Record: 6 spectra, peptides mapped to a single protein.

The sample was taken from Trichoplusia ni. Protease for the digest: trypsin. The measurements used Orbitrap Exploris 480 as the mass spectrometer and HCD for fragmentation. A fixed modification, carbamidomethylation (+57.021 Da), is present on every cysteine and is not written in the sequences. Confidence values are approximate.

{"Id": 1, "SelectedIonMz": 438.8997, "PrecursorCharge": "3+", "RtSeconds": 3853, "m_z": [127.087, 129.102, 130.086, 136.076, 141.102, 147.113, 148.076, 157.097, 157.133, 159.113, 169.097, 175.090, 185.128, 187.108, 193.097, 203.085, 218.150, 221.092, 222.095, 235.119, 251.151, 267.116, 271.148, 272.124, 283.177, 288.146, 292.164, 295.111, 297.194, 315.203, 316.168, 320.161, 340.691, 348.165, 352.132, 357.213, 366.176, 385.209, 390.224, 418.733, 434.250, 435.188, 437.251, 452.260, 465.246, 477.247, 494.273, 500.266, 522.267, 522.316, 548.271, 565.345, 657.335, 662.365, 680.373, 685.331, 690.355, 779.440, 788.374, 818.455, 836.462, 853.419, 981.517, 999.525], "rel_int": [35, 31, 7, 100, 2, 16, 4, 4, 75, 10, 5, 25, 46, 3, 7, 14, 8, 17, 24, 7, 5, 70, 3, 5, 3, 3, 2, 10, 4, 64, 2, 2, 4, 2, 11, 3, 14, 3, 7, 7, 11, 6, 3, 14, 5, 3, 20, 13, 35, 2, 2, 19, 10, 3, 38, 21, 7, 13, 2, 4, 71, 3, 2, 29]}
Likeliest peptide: LAMYGVDLHPAK
How sure: high
Competing matches: none in contention
Fragment assignments: 129.102 y1-18, 130.086 y1-17, 136.076 imm(Y), 141.102 internal PA-28, 147.113 y1, 157.097 internal GV, 157.133 a2, 169.097 internal PA, 175.090 internal AM-28, 185.128 b2, 193.097 internal YG-28, 203.085 internal AM, 218.150 y2, 221.092 internal YG, 235.119 internal HP, 251.151 internal LH, 267.116 internal MY-28, 272.124 internal GVD, 283.177 y5^2, 295.111 internal MY, 297.194 y3-18, 315.203 y3, 316.168 b3, 320.161 internal YGV, 340.691 y6^2, 352.132 internal MYG, 366.176 internal DLH, 385.209 internal GVDL, 390.224 y7^2, 418.733 y8^2, 434.250 y4-18, 435.188 internal YGVD, 452.260 y4, 465.246 internal VDLH, 500.266 y9^2, 565.345 y5, 662.365 y6-18, 680.373 y6, 779.440 y7, 818.455 y8-18, 836.462 y8, 981.517 y9-18, 999.525 y9

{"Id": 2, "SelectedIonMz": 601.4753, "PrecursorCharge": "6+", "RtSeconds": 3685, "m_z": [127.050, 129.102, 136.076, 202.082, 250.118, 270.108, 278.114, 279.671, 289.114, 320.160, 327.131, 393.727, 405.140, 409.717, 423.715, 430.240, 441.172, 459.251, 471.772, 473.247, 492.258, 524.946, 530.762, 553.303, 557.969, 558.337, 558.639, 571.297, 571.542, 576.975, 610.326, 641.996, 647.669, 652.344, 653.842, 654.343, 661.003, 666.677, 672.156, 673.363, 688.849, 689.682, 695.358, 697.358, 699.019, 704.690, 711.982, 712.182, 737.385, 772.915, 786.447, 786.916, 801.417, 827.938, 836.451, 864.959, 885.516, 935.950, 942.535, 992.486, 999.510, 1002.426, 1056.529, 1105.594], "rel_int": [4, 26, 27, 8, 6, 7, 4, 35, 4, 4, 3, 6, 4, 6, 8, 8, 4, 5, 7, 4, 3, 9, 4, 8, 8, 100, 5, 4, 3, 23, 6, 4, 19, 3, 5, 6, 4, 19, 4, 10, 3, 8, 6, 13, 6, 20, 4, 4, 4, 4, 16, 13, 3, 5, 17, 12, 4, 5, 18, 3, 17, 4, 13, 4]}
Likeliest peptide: KLDASHGHVDVSRAVVGPDGNVSSNYGVIDPRTGK
How sure: high
Competing matches: none in contention
Fragment assignments: 129.102 y1-18, 136.076 imm(Y), 202.082 internal SN, 250.118 internal NY-28, 270.108 internal GPD, 278.114 internal NY, 279.671 y5^2, 289.114 internal SSN, 320.160 internal YGV, 327.131 internal GPDG, 393.727 y7^2, 423.715 b8^2, 471.772 y9^2, 473.247 b9^2, 524.946 b15^3, 530.762 b10^2, 553.303 y10^2, 557.969 b16^3, 558.337 y5, 576.975 b17^3, 610.326 y11^2, 647.669 b19^3, 652.344 b6, 653.842 y12^2, 654.343 y12^2 isotope, 666.677 b20^3, 673.363 y6, 688.849 y13-17^2, 697.358 y13^2, 704.690 b21^3, 737.385 b14^2, 786.447 y7, 786.916 b15^2, 827.938 b16-17^2, 836.451 b16^2, 864.959 b17^2, 885.516 y8, 942.535 y9, 999.510 b20^2, 1056.529 b21^2, 1105.594 y10

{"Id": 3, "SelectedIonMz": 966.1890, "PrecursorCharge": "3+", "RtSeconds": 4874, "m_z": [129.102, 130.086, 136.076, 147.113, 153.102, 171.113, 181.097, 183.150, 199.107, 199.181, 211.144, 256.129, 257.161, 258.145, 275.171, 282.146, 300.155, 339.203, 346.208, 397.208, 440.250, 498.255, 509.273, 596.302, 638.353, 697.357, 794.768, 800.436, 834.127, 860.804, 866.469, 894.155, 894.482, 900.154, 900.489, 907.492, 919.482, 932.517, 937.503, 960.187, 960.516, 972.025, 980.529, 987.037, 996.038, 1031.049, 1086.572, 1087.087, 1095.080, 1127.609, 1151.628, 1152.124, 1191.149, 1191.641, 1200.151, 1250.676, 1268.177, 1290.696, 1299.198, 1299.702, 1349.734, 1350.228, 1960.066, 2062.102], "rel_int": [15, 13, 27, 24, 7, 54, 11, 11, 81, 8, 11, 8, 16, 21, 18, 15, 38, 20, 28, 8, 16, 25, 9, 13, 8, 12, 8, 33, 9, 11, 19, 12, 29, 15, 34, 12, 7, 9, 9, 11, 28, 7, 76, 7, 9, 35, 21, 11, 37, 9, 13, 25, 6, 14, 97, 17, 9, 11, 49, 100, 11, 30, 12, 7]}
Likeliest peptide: TPTPTPLQTPLQSPVRTSSPITSYAQK
How sure: high
Competing matches: none in contention
Fragment assignments: 129.102 y1-18, 130.086 y1-17, 136.076 imm(Y), 147.113 y1, 171.113 a2, 181.097 b2-18, 183.150 internal PL-28, 199.107 b2, 211.144 internal PL, 257.161 y2-18, 258.145 y2-17, 275.171 y2, 282.146 b3-18, 300.155 b3, 339.203 internal PLQ, 346.208 y3, 397.208 b4, 440.250 internal TPLQ, 498.255 b5, 509.273 y4, 596.302 y5, 638.353 internal PTPLQT, 697.357 y6, 866.469 y24^3, 900.154 y25^3, 900.489 y25^3 isotope, 907.492 y8, 919.482 b9-18, 937.503 b9, 960.187 precursor-18^3, 960.516 precursor-17^3, 972.025 y18-17^2, 980.529 y18^2, 1031.049 y19^2, 1086.572 y20-17^2, 1095.080 y20^2, 1151.628 y21^2, 1152.124 y21^2 isotope, 1191.149 y22-18^2, 1191.641 y22-17^2, 1200.151 y22^2, 1250.676 y23^2, 1290.696 y24-17^2, 1299.198 y24^2, 1299.702 y24^2 isotope, 1349.734 y25^2, 1350.228 y25^2 isotope, 1960.066 y18

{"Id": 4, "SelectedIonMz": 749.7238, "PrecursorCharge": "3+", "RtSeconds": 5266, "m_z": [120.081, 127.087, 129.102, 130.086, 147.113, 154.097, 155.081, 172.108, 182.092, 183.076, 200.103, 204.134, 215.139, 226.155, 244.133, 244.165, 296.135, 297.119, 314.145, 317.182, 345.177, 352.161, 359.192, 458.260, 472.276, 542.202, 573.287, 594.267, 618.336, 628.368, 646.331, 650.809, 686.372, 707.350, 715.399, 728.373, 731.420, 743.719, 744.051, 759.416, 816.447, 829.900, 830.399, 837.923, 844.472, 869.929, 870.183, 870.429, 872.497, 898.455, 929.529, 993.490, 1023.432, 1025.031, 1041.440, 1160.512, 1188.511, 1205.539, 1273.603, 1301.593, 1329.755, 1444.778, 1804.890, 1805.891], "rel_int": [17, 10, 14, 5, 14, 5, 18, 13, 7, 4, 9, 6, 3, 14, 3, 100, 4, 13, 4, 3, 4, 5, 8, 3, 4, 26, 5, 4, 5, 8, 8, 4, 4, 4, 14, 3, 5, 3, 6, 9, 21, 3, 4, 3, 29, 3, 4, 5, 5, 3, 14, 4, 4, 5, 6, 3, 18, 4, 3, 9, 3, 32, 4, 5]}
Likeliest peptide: QANMDPRTGSFILTSGVIDPK
How sure: fairly high
Competing matches: none in contention
Fragment assignments: 120.081 imm(F), 129.102 y1-18, 130.086 y1-17, 147.113 y1, 172.108 a2, 182.092 b2-18, 183.076 b2-17, 200.103 b2, 215.139 internal LT, 226.155 y2-18, 244.165 y2, 296.135 b3-18, 297.119 b3-17, 314.145 b3, 345.177 internal TSGV, 359.192 y3, 472.276 y4, 542.202 b5-18, 594.267 b11-18^2, 628.368 y6, 646.331 internal PRTGSF, 650.809 b12-18^2, 707.350 b13-18^2, 715.399 y7, 743.719 precursor-18^3, 744.051 precursor-17^3, 816.447 y8, 829.900 b16-18^2, 830.399 b16-17^2, 844.472 y16^2, 929.529 y9, 993.490 b19-18^2, 1041.440 b10-17, 1188.511 b11-17, 1205.539 b11, 1301.593 b12-17

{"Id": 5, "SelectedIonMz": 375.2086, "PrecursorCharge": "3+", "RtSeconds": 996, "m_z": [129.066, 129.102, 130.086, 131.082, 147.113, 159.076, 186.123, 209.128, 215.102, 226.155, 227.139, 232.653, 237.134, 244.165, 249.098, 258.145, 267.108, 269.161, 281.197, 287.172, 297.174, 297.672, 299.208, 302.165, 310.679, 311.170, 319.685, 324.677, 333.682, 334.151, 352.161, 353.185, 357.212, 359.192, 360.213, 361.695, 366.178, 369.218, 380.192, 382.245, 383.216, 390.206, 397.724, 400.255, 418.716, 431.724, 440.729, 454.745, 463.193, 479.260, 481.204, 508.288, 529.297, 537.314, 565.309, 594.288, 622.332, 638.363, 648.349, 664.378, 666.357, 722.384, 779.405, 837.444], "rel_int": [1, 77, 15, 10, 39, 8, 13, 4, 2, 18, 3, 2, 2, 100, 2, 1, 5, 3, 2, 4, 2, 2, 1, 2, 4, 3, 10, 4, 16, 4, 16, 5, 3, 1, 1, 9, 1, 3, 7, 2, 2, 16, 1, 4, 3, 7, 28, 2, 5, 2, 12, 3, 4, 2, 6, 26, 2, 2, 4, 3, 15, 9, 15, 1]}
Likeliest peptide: TGKIEHVDPK
How sure: high
Competing matches: none in contention
Fragment assignments: 129.102 y1-18, 130.086 y1-17, 131.082 a2, 147.113 y1, 159.076 b2, 186.123 internal GK, 215.102 internal VD, 226.155 y2-18, 227.139 y2-17, 237.134 internal HV, 244.165 y2, 249.098 internal EH-18, 267.108 internal EH, 269.161 b3-18, 287.172 b3, 299.208 internal GKI, 324.677 b6-18^2, 333.682 b6^2, 352.161 internal HVD, 359.192 y3, 366.178 internal EHV, 380.192 internal IEH, 382.245 b4-18, 383.216 b7^2, 400.255 b4, 431.724 b8-18^2, 440.729 b8^2, 479.260 internal IEHV, 481.204 internal EHVD, 508.288 internal KIEH, 529.297 b5, 638.363 a6, 648.349 b6-18, 666.357 b6, 837.444 y7

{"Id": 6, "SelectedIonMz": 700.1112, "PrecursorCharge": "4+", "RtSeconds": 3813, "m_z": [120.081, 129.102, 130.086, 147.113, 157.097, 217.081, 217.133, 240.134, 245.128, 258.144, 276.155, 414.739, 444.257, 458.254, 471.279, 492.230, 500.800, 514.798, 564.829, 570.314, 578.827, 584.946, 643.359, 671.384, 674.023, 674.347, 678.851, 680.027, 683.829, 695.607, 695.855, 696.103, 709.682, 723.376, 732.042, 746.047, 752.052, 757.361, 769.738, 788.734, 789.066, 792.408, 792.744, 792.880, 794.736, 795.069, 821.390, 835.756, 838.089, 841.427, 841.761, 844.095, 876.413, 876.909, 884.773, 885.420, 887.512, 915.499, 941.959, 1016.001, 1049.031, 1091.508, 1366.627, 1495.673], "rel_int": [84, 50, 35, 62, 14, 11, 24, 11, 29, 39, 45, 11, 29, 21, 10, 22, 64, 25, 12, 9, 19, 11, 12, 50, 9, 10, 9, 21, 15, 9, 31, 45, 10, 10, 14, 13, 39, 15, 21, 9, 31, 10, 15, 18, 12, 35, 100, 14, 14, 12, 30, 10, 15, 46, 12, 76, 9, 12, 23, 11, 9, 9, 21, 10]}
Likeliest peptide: SPTRTKPFIQGAFSYEREPISEEK
How sure: high
Competing matches: none in contention
Fragment assignments: 120.081 imm(F), 129.102 y1-18, 130.086 y1-17, 147.113 y1, 157.097 a2, 217.081 internal SE, 217.133 internal PF-28, 245.128 internal PF, 258.144 a3, 276.155 y2, 458.254 b8^2, 492.230 y4, 514.798 b9^2, 570.314 b10-17^2, 578.827 b10^2, 671.384 b6, 683.829 y11^2, 695.607 precursor-18^4, 695.855 precursor-17^4, 696.103 precursor-17^4 isotope, 709.682 y18^3, 757.361 y12^2, 792.880 y13^2, 821.390 y14^2, 876.413 y15-18^2, 876.909 y15-17^2, 885.420 y15^2, 887.512 a8, 915.499 b8, 941.959 y16^2

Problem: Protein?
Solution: Protein 4.1 homolog isoform X1 (LOC113494423, A0A7E5VJS5).